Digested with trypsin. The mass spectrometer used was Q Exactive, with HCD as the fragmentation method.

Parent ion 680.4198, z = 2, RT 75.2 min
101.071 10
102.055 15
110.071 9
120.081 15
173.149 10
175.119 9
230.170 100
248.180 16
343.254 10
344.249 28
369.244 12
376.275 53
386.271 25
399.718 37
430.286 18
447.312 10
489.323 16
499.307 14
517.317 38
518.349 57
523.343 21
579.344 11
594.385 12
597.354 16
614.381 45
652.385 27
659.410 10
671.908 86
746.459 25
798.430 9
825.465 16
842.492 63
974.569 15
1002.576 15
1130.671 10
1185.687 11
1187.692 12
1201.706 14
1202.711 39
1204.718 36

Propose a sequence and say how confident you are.
- (+229.16)-RLDLDAAK(+229.16) (very strong)

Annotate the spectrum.
  230.170 whole tag
  376.275 y1+
  386.271 b1+
  430.286 y2-NH3+
  447.312 y2+
  518.349 y3+
  597.354 b3-NH3+
  614.381 b3+
  671.908 p-NH3++
  746.459 y5+
  825.465 b5-NH3+
  842.492 b5+
  974.569 y7+

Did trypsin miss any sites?
1, namely after R1.

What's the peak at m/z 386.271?
m/z 386.271 is identified as b1+, representing the first residue (R), charge 1+.

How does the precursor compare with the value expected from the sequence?
The error is -2.7 ppm relative to the theoretical m/z of 680.4216.